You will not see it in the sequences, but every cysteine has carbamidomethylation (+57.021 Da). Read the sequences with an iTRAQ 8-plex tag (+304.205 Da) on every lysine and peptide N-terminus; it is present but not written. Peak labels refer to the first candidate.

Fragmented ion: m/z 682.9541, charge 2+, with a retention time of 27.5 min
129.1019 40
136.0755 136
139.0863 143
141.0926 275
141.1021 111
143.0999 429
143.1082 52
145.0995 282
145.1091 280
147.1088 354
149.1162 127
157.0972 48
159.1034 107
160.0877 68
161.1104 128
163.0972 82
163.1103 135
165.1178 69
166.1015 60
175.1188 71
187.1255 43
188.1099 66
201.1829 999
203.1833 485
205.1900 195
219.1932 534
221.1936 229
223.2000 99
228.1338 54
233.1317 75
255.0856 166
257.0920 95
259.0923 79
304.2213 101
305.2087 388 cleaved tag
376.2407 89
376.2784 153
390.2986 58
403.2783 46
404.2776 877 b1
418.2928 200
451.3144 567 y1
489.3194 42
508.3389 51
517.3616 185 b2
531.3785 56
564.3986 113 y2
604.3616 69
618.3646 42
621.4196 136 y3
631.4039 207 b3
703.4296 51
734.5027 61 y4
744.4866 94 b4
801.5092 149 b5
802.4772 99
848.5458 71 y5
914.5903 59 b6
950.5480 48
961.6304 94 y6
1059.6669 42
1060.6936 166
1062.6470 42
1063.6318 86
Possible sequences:
1. VINLGIK - 99%
Theoretical neutral mass: 1363.9012 Da
Mass error: -5.6 ppm
Protein: Methionine synthase (metH, B0JFV5)
Organism: Microcystis aeruginosa
Precursor neutral mass: 1363.894 Da
Stretches of unproven order: none

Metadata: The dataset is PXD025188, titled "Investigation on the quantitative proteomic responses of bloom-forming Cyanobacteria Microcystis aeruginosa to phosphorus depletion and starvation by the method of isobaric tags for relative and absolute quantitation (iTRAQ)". In terms of species, the sample is from Microcystis aeruginosa. Conditions of this sample: strain: FACHB-905; material: cells; medium: BG-11 with varied phosphorus; time: 7 days; mixed conditions: phosphorus 5.4 mg/L (2 replicates), 0.054 mg/L (3 replicates), 0 mg/L (3 replicates); fraction: SCX fraction 6. Digestion protease: trypsin. The spectra come from Q Exactive HF, and fragmentation was by HCD.